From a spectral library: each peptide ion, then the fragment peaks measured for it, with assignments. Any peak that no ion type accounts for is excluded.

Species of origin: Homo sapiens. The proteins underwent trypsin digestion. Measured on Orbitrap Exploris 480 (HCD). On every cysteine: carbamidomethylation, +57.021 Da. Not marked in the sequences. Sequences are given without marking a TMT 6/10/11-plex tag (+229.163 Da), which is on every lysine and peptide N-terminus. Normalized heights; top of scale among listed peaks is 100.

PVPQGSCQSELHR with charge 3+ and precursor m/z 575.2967
110.071 26.0 <imm. H>; 112.087 2.7 <imm. R-NH3>; 133.043 15.8 <imm. C(cam)>; 158.092 2.9 <y1-NH3>; 175.119 22.7 <y1>;
198.123 2.4 <internal PQ-CO>; 226.118 9.1 <internal PQ>; 230.170 36.2 <whole tag>; 283.140 2.5 <internal PQG>; 289.097 2.8 <internal CQ>;
295.151 4.7 <y2-NH3>; 312.176 8.5 <y2>; 327.222 2.7 <b1>; 398.296 21.4 <a2>; 425.260 12.3 <y3>;
426.291 100.0 <b2>; 554.308 8.8 <y4>; 623.409 3.2 <a4>; 624.307 2.4 <y5-NH3>; 641.336 27.5 <y5>;
651.406 11.5 <b4>; 691.404 3.3 <b5-NH3>; 708.426 14.3 <b5>; 751.383 2.5 <y6-H2O>; 752.370 10.0 <y6-NH3>;
767.465 4.8 <a6>; 769.396 14.9 <y6>; 777.439 5.7 <b6-H2O>; 795.454 8.1 <b6>; 912.408 3.5 <y7-NH3>;
929.427 10.1 <y7>; 1016.464 2.6 <y8>; 1056.456 3.1 <y9-NH3>; 1073.479 9.5 <y9>
ID confidence: confident, 99%

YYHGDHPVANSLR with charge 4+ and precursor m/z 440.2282
110.071 100.0 <imm. H>; 136.076 11.9 <imm. Y>; 175.119 32.9 <y1>; 230.170 23.0 <whole tag>; 393.234 15.4 <b1>;
433.210 8.7 <b5++>; 489.273 5.5 <y4>; 501.736 11.7 <b6++>; 502.239 14.2 <b6++ 13C>; 556.299 20.5 <b2>;
560.314 24.0 <y5>; 659.385 9.4 <y6>; 865.408 17.1 <b5>
ID confidence: confident, 99%